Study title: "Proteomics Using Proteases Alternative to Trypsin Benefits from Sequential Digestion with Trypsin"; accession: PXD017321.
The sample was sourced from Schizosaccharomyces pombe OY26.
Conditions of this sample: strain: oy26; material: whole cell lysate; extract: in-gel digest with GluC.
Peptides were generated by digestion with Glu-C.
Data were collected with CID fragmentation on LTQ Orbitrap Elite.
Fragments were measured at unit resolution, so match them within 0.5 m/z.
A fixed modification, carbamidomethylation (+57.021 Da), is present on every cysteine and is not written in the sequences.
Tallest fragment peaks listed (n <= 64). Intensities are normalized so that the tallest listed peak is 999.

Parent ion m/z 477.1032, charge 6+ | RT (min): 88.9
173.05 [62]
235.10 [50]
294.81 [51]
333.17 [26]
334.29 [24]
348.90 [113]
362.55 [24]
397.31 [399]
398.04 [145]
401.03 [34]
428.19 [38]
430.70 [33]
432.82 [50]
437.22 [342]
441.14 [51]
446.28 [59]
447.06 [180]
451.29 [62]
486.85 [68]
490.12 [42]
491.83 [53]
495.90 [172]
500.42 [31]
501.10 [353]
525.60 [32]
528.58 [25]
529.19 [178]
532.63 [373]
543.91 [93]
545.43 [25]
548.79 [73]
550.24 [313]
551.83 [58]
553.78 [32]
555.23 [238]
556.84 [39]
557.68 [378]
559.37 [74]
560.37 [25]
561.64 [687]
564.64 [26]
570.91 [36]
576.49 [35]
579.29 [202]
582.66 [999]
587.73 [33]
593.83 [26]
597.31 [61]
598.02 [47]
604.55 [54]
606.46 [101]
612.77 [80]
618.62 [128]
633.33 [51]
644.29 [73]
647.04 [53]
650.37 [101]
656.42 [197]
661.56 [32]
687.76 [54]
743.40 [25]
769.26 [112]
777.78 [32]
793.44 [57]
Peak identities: 333.17 = y3; 348.90 = y6^2; 397.31 = y7^2; 446.28 = y4; 447.06 = y8^2; 495.90 = y13^3; 501.10 = b9^2; 545.43 = b5; 550.24 = y14^3; 557.68 = b10^2; 559.37 = y5; 560.37 = y5 13C; 582.66 = y15^3; 618.62 = b16^3; 656.42 = b17^3; 661.56 = y12^2; 769.26 = b13^2; 793.44 = y7
Top candidate: SLKDTAERVLPYYKSTIVPHILKGE
Posterior probability: 99%
Could also be: none in contention
Modifications: none | Chemical formula: C131H213N33O38 | Calculated monoisotopic mass: 2856.5749 Da | Bond coverage: 13 of 24 | From protein: Phosphoglycerate mutase (gpm1, P36623) | Location: 132-156 | Species: Schizosaccharomyces pombe | Observed mass: 2856.576 Da | Stretches of unproven order: S1-T5, A6-V9, K14-T16, K23-E25